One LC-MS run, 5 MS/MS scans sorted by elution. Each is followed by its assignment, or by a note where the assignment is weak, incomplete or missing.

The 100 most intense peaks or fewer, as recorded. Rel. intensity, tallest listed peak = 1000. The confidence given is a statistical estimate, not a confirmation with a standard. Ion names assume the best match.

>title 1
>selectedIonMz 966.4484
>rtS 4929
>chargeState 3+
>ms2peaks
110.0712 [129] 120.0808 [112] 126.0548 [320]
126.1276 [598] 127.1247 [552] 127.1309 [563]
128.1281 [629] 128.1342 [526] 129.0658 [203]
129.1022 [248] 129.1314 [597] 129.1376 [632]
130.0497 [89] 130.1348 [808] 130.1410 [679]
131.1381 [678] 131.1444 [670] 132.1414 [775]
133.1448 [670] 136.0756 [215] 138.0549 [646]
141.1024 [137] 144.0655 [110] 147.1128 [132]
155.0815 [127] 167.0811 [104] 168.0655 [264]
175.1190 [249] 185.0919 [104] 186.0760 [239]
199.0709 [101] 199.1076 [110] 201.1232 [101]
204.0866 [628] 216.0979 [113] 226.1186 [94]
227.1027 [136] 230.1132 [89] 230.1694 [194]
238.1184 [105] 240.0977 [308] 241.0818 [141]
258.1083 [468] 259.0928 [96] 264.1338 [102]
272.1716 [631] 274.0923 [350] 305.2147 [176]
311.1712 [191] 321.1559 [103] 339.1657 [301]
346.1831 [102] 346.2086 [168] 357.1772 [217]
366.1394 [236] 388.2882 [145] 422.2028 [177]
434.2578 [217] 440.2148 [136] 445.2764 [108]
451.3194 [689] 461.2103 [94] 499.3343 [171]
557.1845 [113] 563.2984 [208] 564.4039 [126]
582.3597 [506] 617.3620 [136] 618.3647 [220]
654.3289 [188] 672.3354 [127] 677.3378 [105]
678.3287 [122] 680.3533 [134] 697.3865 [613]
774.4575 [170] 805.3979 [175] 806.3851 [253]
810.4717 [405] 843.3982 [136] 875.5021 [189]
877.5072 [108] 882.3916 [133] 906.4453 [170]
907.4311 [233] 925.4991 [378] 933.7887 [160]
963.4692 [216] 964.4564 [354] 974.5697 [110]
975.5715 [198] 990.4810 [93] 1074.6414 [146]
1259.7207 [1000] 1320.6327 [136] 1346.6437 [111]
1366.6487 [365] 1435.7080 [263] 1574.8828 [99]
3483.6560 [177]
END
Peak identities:
451.3194,y1
582.3597,y2
697.3865,y3
810.4717,y4
925.4991,y5
434.2578,b1
563.2984,b2
677.3378,b3
805.3979,b4
906.4453,b5
963.4692,b6
680.3533,y3-17
1435.7080,y10-18
357.1772,internal QDL
305.2147,cleaved tag
126.1276,tag reporter
127.1247,tag reporter
127.1309,tag reporter
128.1281,tag reporter
128.1342,tag reporter
129.1314,tag reporter
129.1376,tag reporter
130.1348,tag reporter
130.1410,tag reporter
131.1381,tag reporter
131.1444,tag reporter
132.1414,tag reporter
133.1448,tag reporter
Call: [TMTpro]-EENQTGPTTT[Phospho]PSDTQDLDMK[TMTpro] as its M+1 isotope [0.65]; else [TMTpro]-EENQTGPTTTPS[Phospho]DTQDLDMK[TMTpro] as its M+1 isotope [0.20]
Positional isomers that this scan does not fully resolve.
Neutral mass: 2896.323 Da (M+1 peak)

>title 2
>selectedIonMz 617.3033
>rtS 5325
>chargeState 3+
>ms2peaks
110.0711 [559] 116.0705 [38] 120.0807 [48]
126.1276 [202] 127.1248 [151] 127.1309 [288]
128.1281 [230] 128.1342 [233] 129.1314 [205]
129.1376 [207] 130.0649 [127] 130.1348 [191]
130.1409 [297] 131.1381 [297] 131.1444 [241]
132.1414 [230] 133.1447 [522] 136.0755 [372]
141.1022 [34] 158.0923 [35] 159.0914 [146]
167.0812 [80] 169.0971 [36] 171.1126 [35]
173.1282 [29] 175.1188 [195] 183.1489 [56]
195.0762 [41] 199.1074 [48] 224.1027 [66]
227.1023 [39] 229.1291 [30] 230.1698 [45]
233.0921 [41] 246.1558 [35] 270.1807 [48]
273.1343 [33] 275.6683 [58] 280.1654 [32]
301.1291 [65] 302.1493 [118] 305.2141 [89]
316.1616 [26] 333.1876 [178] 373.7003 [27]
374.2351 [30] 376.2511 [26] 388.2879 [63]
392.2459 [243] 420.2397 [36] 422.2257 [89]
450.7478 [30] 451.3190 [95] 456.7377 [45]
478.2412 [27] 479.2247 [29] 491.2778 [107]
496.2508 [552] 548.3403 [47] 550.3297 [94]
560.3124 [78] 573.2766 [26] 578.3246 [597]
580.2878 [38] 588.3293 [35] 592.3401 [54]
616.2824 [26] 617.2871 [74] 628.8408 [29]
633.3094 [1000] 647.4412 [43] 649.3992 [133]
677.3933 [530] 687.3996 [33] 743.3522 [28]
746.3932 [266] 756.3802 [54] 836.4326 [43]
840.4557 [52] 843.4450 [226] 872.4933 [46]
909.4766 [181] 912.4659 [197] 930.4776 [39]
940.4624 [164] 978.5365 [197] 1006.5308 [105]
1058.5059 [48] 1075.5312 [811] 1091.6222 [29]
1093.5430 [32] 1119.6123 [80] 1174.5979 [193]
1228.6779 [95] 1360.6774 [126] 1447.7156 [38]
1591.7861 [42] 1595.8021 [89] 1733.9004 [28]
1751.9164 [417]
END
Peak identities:
175.1188,y1
246.1558,y2
333.1876,y3
496.2508,y4
633.3094,y5
746.3932,y6
373.7003,y6^2
843.4450,y7
422.2257,y7^2
392.2459,b1
578.3246,b2
677.3933,b3
840.4557,b4
158.0923,y1-17
229.1291,y2-17
316.1616,y3-17
478.2412,y4-18
479.2247,y4-17
912.4659,y8-98
456.7377,y8-98^2
1075.5312,y9-98
1174.5979,y10-98
1360.6774,y11-98
560.3124,b2-18
909.4766,b5-98
1006.5308,b6-98
1119.6123,b7-98
628.8408,b8-98^2
550.3297,a2
649.3992,a3
273.1343,internal HY-28
301.1291,internal HY
110.0711,imm(H)
136.0755,imm(Y)
159.0914,imm(W)
305.2141,cleaved tag
126.1276,tag reporter
127.1248,tag reporter
127.1309,tag reporter
128.1281,tag reporter
128.1342,tag reporter
129.1314,tag reporter
129.1376,tag reporter
130.1348,tag reporter
130.1409,tag reporter
131.1381,tag reporter
131.1444,tag reporter
132.1414,tag reporter
133.1447,tag reporter
Call: [TMTpro]-SWVYS[Phospho]PLHYSAR [0.99]
Monoisotopic mass: 1848.8885 Da
Neutral mass: 1848.888 Da

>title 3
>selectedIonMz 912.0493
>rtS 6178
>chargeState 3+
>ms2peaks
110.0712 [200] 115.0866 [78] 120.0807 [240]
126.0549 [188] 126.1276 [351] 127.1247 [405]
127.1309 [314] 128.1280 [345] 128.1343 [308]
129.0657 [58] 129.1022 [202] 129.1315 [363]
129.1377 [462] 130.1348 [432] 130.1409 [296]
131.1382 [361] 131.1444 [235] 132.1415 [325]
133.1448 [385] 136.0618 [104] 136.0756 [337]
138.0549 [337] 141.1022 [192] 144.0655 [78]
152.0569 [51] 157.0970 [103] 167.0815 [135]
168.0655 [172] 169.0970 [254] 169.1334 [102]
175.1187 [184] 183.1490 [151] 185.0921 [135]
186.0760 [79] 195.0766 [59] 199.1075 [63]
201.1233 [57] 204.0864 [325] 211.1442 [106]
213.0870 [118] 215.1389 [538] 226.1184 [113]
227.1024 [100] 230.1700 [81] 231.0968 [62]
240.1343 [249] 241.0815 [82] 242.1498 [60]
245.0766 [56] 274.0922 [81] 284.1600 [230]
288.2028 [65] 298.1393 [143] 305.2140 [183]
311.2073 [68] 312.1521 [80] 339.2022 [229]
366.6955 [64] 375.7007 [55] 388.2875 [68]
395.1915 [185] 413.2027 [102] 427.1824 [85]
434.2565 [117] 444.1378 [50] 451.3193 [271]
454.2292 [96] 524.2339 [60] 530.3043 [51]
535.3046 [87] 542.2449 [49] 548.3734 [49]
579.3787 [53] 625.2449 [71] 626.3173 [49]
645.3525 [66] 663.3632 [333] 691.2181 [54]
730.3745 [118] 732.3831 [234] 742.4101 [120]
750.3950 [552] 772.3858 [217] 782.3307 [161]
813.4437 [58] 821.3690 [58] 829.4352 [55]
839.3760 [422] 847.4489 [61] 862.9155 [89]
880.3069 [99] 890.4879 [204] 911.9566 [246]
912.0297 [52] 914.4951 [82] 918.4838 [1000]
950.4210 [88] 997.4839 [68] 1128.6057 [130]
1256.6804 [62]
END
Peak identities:
215.1389,y2
434.2565,b1
535.3046,b2
663.3632,b3
750.3950,b4
847.4489,b5
918.4838,b6
1256.6804,b9
284.1600,y3-98
413.2027,y4-98
542.2449,y5-98
839.3760,y8-98
645.3525,b3-18
732.3831,b4-18
829.4352,b5-18
890.4879,a6
298.1393,internal PAE
339.2022,internal PLQ
427.1824,internal PAEE
305.2140,cleaved tag
126.1276,tag reporter
127.1247,tag reporter
127.1309,tag reporter
128.1280,tag reporter
128.1343,tag reporter
129.1315,tag reporter
129.1377,tag reporter
130.1348,tag reporter
130.1409,tag reporter
131.1382,tag reporter
131.1444,tag reporter
132.1415,tag reporter
133.1448,tag reporter
Call: [TMTpro]-ETQSPAPLQNS[Phospho]SGDPAEEES[Phospho]PV as its M+1 isotope [0.35]; else [TMTpro]-ETQSPAPLQNSS[Phospho]GDPAEEES[Phospho]PV as its M+1 isotope [0.30]; else [TMTpro]-ETQSPAPLQN[Deamidated]S[Phospho]S[Phospho]GDPAEEESPV [0.25]; else anything else [0.10]
Neutral mass: 2733.126 Da (M+1 peak)

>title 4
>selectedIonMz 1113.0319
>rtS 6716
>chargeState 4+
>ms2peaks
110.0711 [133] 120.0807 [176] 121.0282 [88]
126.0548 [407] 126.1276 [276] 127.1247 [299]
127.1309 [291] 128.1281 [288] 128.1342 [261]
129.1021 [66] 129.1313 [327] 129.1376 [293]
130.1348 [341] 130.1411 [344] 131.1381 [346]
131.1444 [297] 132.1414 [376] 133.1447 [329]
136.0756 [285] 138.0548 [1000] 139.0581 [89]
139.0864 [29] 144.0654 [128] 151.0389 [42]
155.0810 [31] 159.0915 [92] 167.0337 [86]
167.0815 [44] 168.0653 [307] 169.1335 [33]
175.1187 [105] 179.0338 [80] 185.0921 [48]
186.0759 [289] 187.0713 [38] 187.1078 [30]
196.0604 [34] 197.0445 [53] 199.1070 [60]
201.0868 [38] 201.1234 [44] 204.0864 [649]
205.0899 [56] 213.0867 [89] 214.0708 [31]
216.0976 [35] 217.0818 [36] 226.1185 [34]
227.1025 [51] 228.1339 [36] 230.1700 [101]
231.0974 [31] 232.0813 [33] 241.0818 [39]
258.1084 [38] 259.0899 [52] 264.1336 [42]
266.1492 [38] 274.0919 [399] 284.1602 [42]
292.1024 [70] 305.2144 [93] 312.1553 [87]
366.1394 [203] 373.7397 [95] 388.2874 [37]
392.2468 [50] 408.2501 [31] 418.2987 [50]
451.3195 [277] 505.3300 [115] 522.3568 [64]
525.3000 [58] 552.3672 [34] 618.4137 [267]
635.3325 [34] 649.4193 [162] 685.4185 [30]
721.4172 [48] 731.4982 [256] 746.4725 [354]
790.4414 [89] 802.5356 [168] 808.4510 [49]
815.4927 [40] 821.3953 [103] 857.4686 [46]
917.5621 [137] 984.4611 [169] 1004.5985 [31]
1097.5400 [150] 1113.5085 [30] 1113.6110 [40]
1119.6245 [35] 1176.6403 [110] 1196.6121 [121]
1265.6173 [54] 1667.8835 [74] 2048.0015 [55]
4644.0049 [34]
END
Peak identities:
451.3195,y1
552.3672,y2
649.4193,y3
746.4725,y4
373.7397,y4^2
392.2468,b1
505.3300,b2
618.4137,b3
731.4982,b4
802.5356,b5
917.5621,b6
1004.5985,b7
1119.6245,b8
1176.6403,b9
815.4927,y5-18
408.2501,y5-18^2
1097.5400,y18-17^2
1196.6121,y20-17^2
312.1553,internal PDV
110.0711,imm(H)
136.0756,imm(Y)
305.2144,cleaved tag
126.1276,tag reporter
127.1247,tag reporter
127.1309,tag reporter
128.1281,tag reporter
128.1342,tag reporter
129.1313,tag reporter
129.1376,tag reporter
130.1348,tag reporter
130.1411,tag reporter
131.1381,tag reporter
131.1444,tag reporter
132.1414,tag reporter
133.1447,tag reporter
Call: [TMTpro]-SLLLADSN[Deamidated]GY[Phospho]T[Phospho]NLPDVVQPSHSPTENSQGQSPPTK[TMTpro] as its M+1 isotope [0.60]; else [TMTpro]-SLLLADSNGYTNLPDVVQPSHS[Phospho]PTENSQGQS[Phospho]PPTK[TMTpro] as its M+2 isotope [0.15]; else [TMTpro]-SLLLADSNGYTNLPDVVQPSHSPTENS[Phospho]QGQS[Phospho]PPTK[TMTpro] as its M+2 isotope [0.05]; else anything else [0.20]
Neutral mass: 4448.098 Da (M+1 peak)

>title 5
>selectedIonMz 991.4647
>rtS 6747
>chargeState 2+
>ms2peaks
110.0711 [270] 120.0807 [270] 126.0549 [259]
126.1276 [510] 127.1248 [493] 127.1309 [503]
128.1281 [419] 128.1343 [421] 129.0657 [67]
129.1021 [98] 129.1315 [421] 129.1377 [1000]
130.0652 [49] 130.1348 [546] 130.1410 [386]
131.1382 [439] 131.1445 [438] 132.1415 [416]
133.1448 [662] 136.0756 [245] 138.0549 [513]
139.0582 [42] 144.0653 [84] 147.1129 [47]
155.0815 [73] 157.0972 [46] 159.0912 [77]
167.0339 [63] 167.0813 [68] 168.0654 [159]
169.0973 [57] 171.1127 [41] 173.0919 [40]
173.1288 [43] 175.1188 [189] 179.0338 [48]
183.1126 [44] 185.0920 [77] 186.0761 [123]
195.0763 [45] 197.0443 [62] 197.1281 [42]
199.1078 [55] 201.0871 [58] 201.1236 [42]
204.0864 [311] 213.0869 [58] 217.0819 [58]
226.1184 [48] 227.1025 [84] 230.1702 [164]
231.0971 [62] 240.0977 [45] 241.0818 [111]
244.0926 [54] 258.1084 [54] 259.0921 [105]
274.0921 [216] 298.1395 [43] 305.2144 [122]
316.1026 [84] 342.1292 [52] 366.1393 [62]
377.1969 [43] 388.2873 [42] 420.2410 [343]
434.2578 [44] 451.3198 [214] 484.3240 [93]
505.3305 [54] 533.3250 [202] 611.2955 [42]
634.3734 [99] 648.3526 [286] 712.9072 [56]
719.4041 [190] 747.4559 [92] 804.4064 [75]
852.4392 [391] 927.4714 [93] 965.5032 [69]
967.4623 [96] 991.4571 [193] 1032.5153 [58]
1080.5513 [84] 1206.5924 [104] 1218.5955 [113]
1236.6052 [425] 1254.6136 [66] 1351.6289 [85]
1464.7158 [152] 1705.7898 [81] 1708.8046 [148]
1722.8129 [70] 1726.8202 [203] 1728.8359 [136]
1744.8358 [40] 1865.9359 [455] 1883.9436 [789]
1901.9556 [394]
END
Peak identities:
175.1188,y1
377.1969,y3
611.2955,y5
852.4392,y7
967.4623,y8
1080.5513,y9
420.2410,b1
533.3250,b2
648.3526,b3
1236.6052,y11-98
1351.6289,y12-98
1464.7158,y13-98
804.4064,b5-98
1032.5153,b7-98
505.3305,a2
120.0807,imm(F)
305.2144,cleaved tag
126.1276,tag reporter
127.1248,tag reporter
127.1309,tag reporter
128.1281,tag reporter
128.1343,tag reporter
129.1315,tag reporter
129.1377,tag reporter
130.1348,tag reporter
130.1410,tag reporter
131.1382,tag reporter
131.1445,tag reporter
132.1415,tag reporter
133.1448,tag reporter
Call: [TMTpro]-DLN[Deamidated]S[Phospho]SIDLQSFMAR [0.90]
Monoisotopic mass: 1980.9188 Da
Neutral mass: 1980.915 Da

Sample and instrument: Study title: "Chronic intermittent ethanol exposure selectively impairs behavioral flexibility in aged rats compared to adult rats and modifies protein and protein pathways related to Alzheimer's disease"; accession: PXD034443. The sample was sourced from Rattus norvegicus. Digested with trypsin. The experiment used Q Exactive HF as its mass spectrometer.